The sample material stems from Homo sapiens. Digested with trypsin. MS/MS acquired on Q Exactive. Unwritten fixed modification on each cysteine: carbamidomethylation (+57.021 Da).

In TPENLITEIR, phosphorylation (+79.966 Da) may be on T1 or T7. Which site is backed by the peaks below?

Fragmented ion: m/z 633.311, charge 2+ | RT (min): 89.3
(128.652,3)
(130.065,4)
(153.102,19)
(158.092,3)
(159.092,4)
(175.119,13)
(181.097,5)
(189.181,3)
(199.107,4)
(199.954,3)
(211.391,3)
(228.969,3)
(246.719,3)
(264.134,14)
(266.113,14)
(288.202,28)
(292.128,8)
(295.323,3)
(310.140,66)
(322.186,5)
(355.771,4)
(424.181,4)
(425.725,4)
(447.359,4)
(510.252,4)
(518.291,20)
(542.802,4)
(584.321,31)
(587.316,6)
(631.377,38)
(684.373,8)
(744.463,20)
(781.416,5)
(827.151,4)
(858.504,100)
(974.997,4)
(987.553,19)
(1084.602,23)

Result: site T1, T[Phospho]PENLITEIR. A modification at T1 accounts for y(5) at 631.377, y(7) at 858.504 and y(9) at 1084.602, whereas one at T7 does not.

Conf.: confident
Peak annotations: 858.504 is y(7), 310.140 is b(3)-H3PO4, 631.377 is y(5), 584.321 is prec-H3PO4++, 288.202 is y(2), 1084.602 is y(9), 518.291 is y(4), 744.463 is y(6), 987.553 is y(8), 175.119 is y(1), 181.097 is b(2)-H3PO4, 542.802 is y(9)++, 424.181 is b(4)-H3PO4, 158.092 is y(1)-NH3